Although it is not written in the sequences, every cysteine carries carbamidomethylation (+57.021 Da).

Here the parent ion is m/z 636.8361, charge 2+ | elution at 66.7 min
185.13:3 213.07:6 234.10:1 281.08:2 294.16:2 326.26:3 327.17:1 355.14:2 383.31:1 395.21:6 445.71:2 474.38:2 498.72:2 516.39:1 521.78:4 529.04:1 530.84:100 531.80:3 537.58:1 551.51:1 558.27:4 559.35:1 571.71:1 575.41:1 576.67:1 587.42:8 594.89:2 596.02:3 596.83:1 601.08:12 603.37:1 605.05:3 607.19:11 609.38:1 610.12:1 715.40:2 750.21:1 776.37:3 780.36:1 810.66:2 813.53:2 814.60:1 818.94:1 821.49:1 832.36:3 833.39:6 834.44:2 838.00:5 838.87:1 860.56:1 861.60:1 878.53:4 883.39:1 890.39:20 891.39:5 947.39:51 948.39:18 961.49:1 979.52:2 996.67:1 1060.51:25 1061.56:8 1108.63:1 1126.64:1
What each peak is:
y10(2+) 530.84
y9 947.39
y10 1060.51
y8 890.39
y9 isotope 948.39
y11(2+) 587.42
y10 isotope 1061.56
y3 395.21
b2 213.07
y7 833.39
y8 isotope 891.39
y4 558.27
b9 878.53
y10-18(2+) 521.78
y6 776.37
a2 185.13
b3 326.26
b8 715.40
y9(2+) 474.38
y7 isotope 834.44
y4 isotope 559.35
Peptide call: VLIGGGM[Oxidation]AYTFK
Reliability: high, 99%
Theoretical neutral mass: 1271.6584 Da
Precursor mass error: -0.6 ppm
Matched intensity: 76%
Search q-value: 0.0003
Protein match: Phosphoglycerate kinase (pgk, Q7WZ28)
Residues: 226-237
Taxon: Mesomycoplasma hyopneumoniae
Precursor neutral mass: 1271.658 Da
Stretches of unproven order: M7-A8, T10-K12

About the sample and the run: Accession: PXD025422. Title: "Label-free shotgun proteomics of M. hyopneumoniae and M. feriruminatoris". Species listed for the study: Mesomycoplasma hyopneumoniae 232 and Mycoplasma feriruminatoris. For digestion, trypsin was used. MS/MS on LTQ Orbitrap Velos, fragmentation by CID. Fragments were measured at unit resolution, so match them within 0.5 m/z.